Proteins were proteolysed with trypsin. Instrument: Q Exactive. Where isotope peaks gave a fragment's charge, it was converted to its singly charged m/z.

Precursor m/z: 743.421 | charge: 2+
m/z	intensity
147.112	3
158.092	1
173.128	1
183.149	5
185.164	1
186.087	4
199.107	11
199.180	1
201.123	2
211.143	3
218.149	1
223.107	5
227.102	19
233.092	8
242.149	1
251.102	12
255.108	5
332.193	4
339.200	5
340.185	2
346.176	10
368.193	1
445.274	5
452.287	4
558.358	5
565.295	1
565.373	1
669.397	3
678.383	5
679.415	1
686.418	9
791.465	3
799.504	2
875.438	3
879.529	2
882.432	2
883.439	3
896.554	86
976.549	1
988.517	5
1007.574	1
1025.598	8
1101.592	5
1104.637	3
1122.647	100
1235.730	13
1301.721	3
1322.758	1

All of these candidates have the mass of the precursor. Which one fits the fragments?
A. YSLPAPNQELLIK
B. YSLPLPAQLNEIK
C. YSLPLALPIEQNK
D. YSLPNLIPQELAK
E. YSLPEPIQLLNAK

E, that is, YSLPEPIQLLNAK. b and y ions with a match: 6 for A, 6 for B, 6 for C, 7 for D and 13 for E.

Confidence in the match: 0.99
Annotated peaks: 147.112 (y1) | 158.092 (int. NA-CO) | 183.149 (int. LP-CO) | 186.087 (int. NA) | 199.107 (int. PE-CO) | 201.123 (y2-NH3) | 211.143 (int. LP) | 218.149 (y2) | 223.107 (a2) | 227.102 (int. PE) | 233.092 (b2-H2O) | 242.149 (int. IQ) | 251.102 (b2) | 332.193 (y3) | 339.200 (int. PIQ) | 340.185 (int. LPE) | 346.176 (b3-H2O) | 445.274 (y4) | 452.287 (int. PIQL) | 558.358 (y5) | 565.295 (int. PEPIQ) | 669.397 (y6-NH3) | 678.383 (int. PEPIQL) | 679.415 (int. PIQLLN) | 686.418 (y6) | 799.504 (y7) | 879.529 (y8-NH3) | 896.554 (y8) | 1007.574 (y9-H2O) | 1025.598 (y9) | 1104.637 (y10-H2O) | 1122.647 (y10) | 1235.730 (y11) | 1322.758 (y12)